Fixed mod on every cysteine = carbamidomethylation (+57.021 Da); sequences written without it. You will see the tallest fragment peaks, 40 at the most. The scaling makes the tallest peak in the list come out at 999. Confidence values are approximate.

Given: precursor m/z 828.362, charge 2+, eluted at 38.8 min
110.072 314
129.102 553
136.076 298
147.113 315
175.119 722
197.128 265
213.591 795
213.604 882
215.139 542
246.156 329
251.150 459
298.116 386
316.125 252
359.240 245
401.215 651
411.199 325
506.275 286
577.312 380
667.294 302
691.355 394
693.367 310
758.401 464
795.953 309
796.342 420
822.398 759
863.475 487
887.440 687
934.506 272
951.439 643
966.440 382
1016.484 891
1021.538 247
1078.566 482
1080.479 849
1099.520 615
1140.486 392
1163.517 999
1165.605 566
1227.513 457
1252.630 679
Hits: {"SGGGGLM[+15.9949]EEMNAM[+15.9949]LAR": "almost certain"}
Mods: oxidation on M7 and oxidation on M13 | Elemental formula: C64H110N20O25S3 | Protein match: Vasodilator-stimulated phosphoprotein (VASP, P50552) | Protein positions: 258-273 | Taxon: Homo sapiens | Neutral mass: 1654.709 Da
Peak identities: 175.119: y_1, 246.156: y_2, 298.116: b_5-H2O, 316.125: b_5, 359.240: y_3, 411.199: b_6-H2O, 506.275: y_4, 577.312: y_5, 691.355: y_6, 758.401: y_7-CH4SO, 822.398: y_7, 887.440: y_8-CH4SO, 951.439: y_8, 1016.484: y_9-CH4SO, 1080.479: y_9, 1163.517: y_10-CH4SO, 1227.513: y_10

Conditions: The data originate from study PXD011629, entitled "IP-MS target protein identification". Recorded for this sample: material: SDS-PAGE gel band of immunoprecipitate; treatment: immunoprecipitation with monoclonal antibody; extract: antibody pull-down, in-gel digest. Cleavage enzyme: trypsin. Method used for fragmentation: HCD.